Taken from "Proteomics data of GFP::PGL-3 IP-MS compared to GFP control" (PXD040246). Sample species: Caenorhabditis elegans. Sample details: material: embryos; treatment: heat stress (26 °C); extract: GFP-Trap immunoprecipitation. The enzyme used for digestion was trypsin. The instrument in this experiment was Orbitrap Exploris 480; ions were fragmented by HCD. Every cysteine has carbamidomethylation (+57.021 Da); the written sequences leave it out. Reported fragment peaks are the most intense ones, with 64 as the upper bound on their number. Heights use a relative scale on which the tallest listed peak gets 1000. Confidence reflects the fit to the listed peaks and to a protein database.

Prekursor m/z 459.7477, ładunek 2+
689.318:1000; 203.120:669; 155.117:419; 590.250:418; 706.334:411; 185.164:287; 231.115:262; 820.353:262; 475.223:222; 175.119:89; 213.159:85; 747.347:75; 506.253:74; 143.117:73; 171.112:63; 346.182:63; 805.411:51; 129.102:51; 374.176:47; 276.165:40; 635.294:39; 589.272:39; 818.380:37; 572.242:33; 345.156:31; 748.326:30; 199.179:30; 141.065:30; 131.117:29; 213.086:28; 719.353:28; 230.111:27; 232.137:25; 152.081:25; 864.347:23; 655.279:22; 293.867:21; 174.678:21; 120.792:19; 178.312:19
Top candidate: LVAETETR (almost certain, 99%)
Elemental formula: C38H67N11O15 | Monoisotopic mass: 917.4818 Da | Precursor error: -1.0 ppm | Intensity explained: 43% | Bonds covered: 6 of 7 | Source protein: BSD domain-containing protein (gtf-2h1, O44499) | Measured neutral mass: 917.481 Da | Stretches of unproven order: T5-E6
What each peak is: {"143.117": "int. VA-CO", "171.112": "int. VA", "175.119": "y1", "185.164": "a2", "213.159": "b2", "276.165": "y2", "345.156": "y6-NH3++", "506.253": "y4", "635.294": "y5", "689.318": "y6-NH3", "706.334": "y6", "805.411": "y7"}